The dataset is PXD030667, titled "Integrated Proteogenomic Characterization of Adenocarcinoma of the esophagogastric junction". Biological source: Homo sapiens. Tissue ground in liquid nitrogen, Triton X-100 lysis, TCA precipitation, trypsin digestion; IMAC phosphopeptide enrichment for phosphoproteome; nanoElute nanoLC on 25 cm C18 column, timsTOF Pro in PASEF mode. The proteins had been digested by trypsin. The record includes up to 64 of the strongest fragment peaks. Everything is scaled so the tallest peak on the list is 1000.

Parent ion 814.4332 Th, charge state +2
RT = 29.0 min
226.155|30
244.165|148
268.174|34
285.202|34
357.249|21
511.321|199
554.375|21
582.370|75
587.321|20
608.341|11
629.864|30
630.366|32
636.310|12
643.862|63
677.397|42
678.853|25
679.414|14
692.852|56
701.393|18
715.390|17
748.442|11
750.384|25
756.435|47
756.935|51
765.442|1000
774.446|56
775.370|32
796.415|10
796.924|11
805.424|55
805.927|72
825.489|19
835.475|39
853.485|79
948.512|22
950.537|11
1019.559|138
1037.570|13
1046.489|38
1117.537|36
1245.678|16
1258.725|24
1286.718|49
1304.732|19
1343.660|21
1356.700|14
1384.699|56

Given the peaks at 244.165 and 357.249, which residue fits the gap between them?
The separation is 113.084, consistent with leucine or isoleucine (L/I) at residue mass 113.084.

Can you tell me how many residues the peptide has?
Peptide length = 15 residues.

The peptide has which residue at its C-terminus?
Lysine [K].

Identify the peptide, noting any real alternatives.
KRPSLPSSPS(+79.97)PGLPK (99%)

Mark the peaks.
| m/z | ion |
|---|---|
| 226.155 | y2-H2O+ |
| 244.165 | y2+ |
| 268.174 | b2-NH3+ |
| 285.202 | b2+ |
| 357.249 | y3+ |
| 511.321 | y5+ |
| 554.375 | a5+ |
| 582.370 | b5+ |
| 587.321 | b12-H3PO4++ |
| 636.310 | b12++ |
| 643.862 | b13-H3PO4++ |
| 677.397 | y7-H3PO4+ |
| 679.414 | b6+ |
| 692.852 | b13++ |
| 701.393 | y14-H3PO4++ |
| 748.442 | b7-H2O+ |
| 750.384 | y14++ |
| 765.442 | p-H3PO4++ |
| 775.370 | y7+ |
| 805.424 | p-H2O++ |
| 805.927 | p-H2O++ isotope |
| 825.489 | a8+ |
| 835.475 | b8-H2O+ |
| 853.485 | b8+ |
| 948.512 | y10-H3PO4+ |
| 950.537 | b9+ |
| 1019.559 | b10-H3PO4+ |
| 1046.489 | y10+ |
| 1117.537 | b10+ |
| 1245.678 | y13-H3PO4+ |
| 1286.718 | b13-H3PO4+ |
| 1343.660 | y13+ |
| 1356.700 | a13+ |
| 1384.699 | b13+ |

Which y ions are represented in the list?
y2, y3, y5, y7, y10, y13 and y14.